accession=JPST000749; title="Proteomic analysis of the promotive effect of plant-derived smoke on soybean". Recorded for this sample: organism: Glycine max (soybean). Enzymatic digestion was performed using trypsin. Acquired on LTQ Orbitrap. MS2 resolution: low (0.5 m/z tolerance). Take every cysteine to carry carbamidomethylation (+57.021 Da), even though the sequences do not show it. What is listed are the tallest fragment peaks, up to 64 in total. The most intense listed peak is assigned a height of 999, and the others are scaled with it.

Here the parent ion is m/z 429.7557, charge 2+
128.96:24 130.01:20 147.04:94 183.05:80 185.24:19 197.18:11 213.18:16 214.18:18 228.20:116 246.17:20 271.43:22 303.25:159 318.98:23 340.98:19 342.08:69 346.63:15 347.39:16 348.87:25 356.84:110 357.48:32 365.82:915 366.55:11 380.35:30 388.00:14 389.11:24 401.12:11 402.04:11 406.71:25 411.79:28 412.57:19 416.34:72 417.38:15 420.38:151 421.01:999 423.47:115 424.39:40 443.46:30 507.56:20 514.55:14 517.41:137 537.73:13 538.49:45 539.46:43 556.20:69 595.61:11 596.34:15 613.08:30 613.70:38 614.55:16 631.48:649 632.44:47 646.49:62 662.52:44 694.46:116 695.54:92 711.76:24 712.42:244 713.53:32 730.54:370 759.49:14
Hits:
1) GAVNTLGVK | confident
Modified residues: none; Share of listed intensity explained: 75%; Bond coverage: 6 of 8; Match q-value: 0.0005; Measured neutral mass: 857.497 Da; Order not fixed by the main ion series: G1-A2, G7-V8
What each peak is: p-H2O 2+ 421.01, y7 2+ 365.82, y6 631.48, y7 730.54, b8 712.42, y3 303.25, y5 517.41, b3 228.20, b8-H2O 694.46, y7-H2O 2+ 356.84, y1 147.04, y4 416.34, b4 342.08, y6 13C 632.44, b6-H2O 538.49, y4 13C 417.38